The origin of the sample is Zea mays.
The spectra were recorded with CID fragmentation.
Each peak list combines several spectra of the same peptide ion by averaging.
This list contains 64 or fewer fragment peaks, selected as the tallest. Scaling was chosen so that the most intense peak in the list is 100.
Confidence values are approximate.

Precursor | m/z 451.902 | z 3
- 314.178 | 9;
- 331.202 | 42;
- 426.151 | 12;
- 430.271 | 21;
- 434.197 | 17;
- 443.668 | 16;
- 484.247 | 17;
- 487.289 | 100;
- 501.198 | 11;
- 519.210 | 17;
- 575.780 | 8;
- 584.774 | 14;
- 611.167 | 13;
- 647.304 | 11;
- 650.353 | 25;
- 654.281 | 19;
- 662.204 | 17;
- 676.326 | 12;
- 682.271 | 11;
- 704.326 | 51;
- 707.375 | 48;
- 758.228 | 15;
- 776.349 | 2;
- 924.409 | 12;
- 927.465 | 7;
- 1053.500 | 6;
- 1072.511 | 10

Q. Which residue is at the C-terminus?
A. R (arginine).

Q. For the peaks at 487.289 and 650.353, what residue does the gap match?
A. With a residue mass of 163.063, tyrosine (Y) matches the gap of 163.064.

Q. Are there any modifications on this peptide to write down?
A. No modification to report.

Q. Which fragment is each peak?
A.
331.202  y3
430.271  y4
487.289  y5
650.353  y6
707.375  y7
927.465  y9
484.247  b6
647.304  b7
704.326  b8
434.197  b9(2+)
924.409  b10
314.178  y3-NH3
1053.500  y11-H2O
575.780  y12-H2O(2+)
676.326  a8
519.210  int PGSGYG

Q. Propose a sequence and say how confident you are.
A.
1. GKPGSGYGYGVGVR (confidence 0.99)

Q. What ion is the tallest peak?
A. m/z 487.289, ion y5, the last 5 residues (GVGVR), charge 1+.

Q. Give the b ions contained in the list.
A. b6, b7, b8, b9 and b10.

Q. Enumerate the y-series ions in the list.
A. y3, y4, y5, y6, y7 and y9.

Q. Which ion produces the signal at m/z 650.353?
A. Peak m/z 650.353 -> y6: the last 6 residues (YGVGVR), charge 1+.